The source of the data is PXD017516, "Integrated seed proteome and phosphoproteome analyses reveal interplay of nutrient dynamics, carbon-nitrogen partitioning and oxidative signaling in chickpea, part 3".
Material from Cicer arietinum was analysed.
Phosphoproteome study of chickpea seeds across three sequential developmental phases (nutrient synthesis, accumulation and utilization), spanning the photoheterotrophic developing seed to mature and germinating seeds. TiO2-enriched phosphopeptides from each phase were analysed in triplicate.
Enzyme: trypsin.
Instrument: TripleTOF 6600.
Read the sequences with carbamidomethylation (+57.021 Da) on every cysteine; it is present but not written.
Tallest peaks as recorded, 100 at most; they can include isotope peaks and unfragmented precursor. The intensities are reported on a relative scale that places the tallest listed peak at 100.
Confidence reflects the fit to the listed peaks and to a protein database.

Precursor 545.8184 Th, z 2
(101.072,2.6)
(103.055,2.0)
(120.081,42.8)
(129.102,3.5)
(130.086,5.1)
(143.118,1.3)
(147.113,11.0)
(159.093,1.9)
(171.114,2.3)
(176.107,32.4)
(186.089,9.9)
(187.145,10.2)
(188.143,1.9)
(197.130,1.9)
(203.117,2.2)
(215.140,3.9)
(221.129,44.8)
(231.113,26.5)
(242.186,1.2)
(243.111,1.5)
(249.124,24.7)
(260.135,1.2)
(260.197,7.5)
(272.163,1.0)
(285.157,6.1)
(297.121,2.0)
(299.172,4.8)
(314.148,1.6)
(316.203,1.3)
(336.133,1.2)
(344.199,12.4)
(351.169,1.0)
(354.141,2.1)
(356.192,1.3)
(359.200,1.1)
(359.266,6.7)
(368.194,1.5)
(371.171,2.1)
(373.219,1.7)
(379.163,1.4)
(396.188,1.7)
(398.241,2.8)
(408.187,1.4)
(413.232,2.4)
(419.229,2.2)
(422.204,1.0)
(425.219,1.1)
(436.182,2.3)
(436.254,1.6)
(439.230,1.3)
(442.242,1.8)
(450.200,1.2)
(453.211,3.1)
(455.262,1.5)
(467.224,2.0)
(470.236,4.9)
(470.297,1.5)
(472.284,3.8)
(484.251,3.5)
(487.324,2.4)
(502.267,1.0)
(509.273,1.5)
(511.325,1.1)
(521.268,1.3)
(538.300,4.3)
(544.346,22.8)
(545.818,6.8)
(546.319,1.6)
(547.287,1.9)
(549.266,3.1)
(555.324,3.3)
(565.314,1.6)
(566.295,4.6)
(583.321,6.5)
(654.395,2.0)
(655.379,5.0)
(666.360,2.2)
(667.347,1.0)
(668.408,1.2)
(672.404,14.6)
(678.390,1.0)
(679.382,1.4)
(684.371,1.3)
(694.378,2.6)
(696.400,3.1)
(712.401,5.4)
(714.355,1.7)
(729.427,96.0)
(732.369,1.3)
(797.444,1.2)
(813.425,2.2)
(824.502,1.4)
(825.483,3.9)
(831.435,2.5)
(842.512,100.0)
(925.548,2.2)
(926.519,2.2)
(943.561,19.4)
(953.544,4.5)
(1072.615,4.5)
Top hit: FTLGQGQVIK - 99%
Modified residues: none
Intensity explained: 76%
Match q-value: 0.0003
Taxon: Cicer arietinum
Neutral mass: 1089.622 Da
Order taken from the database: Q5-G6
Assigned peaks: 147.11 (y(1)), 260.20 (y(2)), 359.27 (y(3)), 487.32 (y(4)), 672.40 (y(6)), 729.43 (y(7)), 842.51 (y(8)), 943.56 (y(9)), 472.28 (y(9)^2), 249.12 (b(2)), 419.23 (b(4)), 732.37 (b(7)), 831.44 (b(8)), 129.10 (y(1)-18), 130.09 (y(1)-17), 242.19 (y(2)-18), 470.30 (y(4)-17), 655.38 (y(6)-17), 712.40 (y(7)-17), 825.48 (y(8)-17), 925.55 (y(9)-18), 231.11 (b(2)-18), 344.20 (b(3)-18), 714.36 (b(7)-18), 813.43 (b(8)-18), 926.52 (b(9)-18), 221.13 (a(2)), 545.82 (parent^2), 143.12 (int LG-28), 171.11 (int LG), 186.09 (int GQ), 187.15 (int TL-28), 197.13 (int TL-18), 215.14 (int TL), 243.11 (int GQG), 272.16 (int TLG), 285.16 (int GQV), 299.17 (int LGQ), 314.15 (int QGQ), 356.19 (int LGQG), 371.17 (int GQGQ), 398.24 (int GQVI), 101.07 (immonium Q), 120.08 (immonium F), 546.32 (parent^2+i)